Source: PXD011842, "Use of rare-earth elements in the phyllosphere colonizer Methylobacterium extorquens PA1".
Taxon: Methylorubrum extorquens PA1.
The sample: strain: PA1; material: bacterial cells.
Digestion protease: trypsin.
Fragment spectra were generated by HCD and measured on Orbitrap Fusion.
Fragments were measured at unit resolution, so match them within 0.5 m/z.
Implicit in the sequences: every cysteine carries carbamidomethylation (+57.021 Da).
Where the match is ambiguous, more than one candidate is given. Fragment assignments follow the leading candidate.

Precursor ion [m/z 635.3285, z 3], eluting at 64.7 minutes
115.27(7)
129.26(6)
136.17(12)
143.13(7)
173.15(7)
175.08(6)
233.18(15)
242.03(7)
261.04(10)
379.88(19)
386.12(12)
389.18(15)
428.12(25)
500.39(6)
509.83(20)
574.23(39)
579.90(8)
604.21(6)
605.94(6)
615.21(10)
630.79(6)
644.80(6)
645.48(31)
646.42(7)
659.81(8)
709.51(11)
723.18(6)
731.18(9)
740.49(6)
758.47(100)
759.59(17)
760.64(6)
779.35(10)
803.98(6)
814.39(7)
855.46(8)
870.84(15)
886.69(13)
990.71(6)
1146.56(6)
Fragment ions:
645.48 y6
886.69 y8
659.81 y12^2
855.46 b8
428.12 b8^2
509.83 b9^2
1146.56 b10
709.51 b13^2
379.88 b7^2 or y7^2
758.47 y7 or b7
136.17 imm(Y)
646.42 y6+i
Proposed sequence: RPNSMGDPYQIASQVLK
Confidence in the match: 99%
PTMs: none
Elemental formula: C82H134N24O26S
Theoretical neutral mass: 1902.9622 Da
Precursor mass error: +0.8 ppm
Matched intensity: 50%
Cleavages seen: 6 of 16
Order taken from the database: R1-M5, G6-P8, A12-S13, Q14-K17